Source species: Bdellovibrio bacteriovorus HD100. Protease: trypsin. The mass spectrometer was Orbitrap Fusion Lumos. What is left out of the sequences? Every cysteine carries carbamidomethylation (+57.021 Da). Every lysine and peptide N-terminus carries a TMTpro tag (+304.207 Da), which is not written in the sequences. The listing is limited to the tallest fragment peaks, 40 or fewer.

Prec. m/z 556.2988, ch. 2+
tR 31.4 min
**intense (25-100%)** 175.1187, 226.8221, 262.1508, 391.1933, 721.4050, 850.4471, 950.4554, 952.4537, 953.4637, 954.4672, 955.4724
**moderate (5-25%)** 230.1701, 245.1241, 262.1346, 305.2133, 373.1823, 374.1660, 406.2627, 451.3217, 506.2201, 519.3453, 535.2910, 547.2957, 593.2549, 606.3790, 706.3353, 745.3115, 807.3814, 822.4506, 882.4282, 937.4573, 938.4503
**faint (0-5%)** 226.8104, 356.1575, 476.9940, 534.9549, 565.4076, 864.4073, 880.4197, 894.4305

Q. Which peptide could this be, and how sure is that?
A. TLSDESR (confidence 0.99)

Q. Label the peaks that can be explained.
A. y1 = 175.1187, y2-NH3 = 245.1241, y2 = 262.1508, intact tag = 305.2133, y3-H2O = 373.1823, y3-NH3 = 374.1660, y3 = 391.1933, b1 = 406.2627, y4 = 506.2201, b2 = 519.3453, parent-H2O++ = 547.2957, y5 = 593.2549, b3 = 606.3790, y6 = 706.3353, b4 = 721.4050, a5 = 822.4506, b5 = 850.4471

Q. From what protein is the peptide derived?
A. DNA polymerase III subunit alpha (dnaE, Q6MLD4), residues 230 to 236.

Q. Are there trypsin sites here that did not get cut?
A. Missed sites: 0.

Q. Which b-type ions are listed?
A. b1, b2, b3, b4 and b5.